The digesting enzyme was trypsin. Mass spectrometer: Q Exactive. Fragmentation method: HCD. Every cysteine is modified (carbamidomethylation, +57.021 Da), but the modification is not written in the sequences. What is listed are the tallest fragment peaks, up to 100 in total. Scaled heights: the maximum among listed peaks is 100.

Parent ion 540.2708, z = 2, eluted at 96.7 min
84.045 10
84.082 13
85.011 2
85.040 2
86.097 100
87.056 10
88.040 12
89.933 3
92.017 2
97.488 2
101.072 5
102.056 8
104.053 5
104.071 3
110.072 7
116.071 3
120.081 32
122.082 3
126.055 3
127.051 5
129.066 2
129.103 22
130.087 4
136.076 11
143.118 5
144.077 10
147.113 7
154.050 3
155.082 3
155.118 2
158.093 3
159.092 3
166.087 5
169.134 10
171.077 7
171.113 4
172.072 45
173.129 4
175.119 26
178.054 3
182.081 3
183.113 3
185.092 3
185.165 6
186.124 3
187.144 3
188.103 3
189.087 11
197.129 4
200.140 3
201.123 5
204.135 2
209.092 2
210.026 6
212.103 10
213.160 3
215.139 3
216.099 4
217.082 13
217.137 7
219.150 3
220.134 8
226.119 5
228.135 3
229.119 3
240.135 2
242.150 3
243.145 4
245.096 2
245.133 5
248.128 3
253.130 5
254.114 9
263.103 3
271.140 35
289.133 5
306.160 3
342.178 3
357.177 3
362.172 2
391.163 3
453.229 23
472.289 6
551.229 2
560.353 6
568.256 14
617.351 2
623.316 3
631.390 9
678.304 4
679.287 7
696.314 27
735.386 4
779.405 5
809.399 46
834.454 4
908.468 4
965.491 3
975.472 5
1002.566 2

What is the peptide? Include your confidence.
NGVIQDFMR
Est. probability: 99%

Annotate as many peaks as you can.
immonium Q-NH3 84.045 | immonium L/I 86.097 | a1 87.056 | immonium D 88.040 | immonium Q 101.072 | immonium M 104.053 | immonium F 120.081 | a2 144.077 | y1-NH3 158.093 | b2 172.072 | y1 175.119 | int. VI-CO 185.165 | int. VI 213.160 | int. IQ 242.150 | a3 243.145 | b3-H2O 253.130 | b3-NH3 254.114 | int. DF 263.103 | b3 271.140 | y2-NH3 289.133 | y2 306.160 | int. IQD 357.177 | int. QDF 391.163 | y3 453.229 | y4-NH3 551.229 | y4 568.256 | y5-H2O 678.304 | y5-NH3 679.287 | y5 696.314 | y6 809.399 | y7 908.468 | y8 965.491

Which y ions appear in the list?
y1, y2, y3, y4, y5, y6, y7 and y8.

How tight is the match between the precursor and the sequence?
The calculated m/z comes out at 540.2688, for an error of +3.8 ppm.